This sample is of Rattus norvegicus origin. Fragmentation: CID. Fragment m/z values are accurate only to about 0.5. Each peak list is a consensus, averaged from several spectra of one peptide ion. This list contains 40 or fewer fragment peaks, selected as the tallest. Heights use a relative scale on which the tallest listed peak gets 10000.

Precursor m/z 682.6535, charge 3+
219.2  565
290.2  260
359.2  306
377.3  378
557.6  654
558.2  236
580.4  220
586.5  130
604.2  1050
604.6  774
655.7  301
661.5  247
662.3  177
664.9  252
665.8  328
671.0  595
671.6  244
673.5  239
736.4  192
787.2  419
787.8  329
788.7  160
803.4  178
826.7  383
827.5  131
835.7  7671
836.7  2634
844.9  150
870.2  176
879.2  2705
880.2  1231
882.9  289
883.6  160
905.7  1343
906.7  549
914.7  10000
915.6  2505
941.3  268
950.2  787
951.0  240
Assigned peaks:
y13^2: 787.2
y14^2 +P: 835.7
y15^2 +S: 879.2
y16^2 +A: 914.7
y17^2 +A: 950.2
b2 +FA: 219.2
b3 +A: 290.2
b4 +S: 377.3
y16-H2O^2: 905.7
b4-H2O: 359.2
y16-H2O^3 or a7: 604.2
Best candidate: FAASPTGQLYDMFHSVM[Oxidation]K (confidence 75%); FAASPTGQLYDM[Oxidation]FHSVMK (confidence 15%)
These differ only in where the modification sits.
Source protein: Cytochrome P450 2A1 (Cyp2a1, P11711) | Protein's organism: Rattus norvegicus